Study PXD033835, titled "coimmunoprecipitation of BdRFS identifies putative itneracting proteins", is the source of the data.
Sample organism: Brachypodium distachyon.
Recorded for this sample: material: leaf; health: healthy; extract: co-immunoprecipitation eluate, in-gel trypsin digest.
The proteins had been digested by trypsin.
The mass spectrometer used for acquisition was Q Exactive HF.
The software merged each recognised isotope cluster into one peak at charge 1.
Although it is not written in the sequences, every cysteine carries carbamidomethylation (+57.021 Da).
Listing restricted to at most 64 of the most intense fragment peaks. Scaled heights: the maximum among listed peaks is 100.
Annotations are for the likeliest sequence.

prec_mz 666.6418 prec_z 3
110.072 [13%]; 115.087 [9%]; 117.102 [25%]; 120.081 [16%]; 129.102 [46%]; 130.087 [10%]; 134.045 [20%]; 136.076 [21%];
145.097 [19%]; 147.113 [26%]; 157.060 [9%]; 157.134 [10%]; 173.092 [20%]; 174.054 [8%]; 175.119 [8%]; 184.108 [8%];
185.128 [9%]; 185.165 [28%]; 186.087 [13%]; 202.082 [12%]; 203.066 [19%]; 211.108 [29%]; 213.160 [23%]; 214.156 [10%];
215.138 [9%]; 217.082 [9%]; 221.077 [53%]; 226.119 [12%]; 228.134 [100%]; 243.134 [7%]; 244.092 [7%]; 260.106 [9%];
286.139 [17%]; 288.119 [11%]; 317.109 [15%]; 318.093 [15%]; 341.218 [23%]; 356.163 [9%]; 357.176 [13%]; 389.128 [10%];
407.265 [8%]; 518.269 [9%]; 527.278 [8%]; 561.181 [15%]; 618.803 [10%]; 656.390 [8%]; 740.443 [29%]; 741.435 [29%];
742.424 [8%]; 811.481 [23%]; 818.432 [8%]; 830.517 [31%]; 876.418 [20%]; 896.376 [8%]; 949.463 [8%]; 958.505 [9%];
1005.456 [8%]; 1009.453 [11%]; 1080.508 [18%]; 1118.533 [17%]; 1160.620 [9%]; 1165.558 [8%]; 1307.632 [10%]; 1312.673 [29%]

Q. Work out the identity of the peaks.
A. y(1) +D 134.045; y(2) +S 221.077; b(2) +VQ 228.134; b(3) +L 341.218; b(5) +AD 527.278; b(7) +KY 818.432; b(10) +MSE 1165.558; b(11)^2 +A 618.803; b(12) +A 1307.632; y(2)-18 203.066; y(3)-18 317.109; y(3)-17 318.093; y(4)-17 389.128; y(6)-17 561.181; b(2)-17 211.108; internal-GDA 244.092; internal-LGD 286.139; internal-SEA 288.119; internal-ALGD 357.176; Y immonium 136.076

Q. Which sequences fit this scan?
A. VQLADKYMSEAALGDANSD (prob. 0.99)

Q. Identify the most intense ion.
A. That's b(2) at m/z 228.134, in other words the first 2 residues (VQ), charge 1+.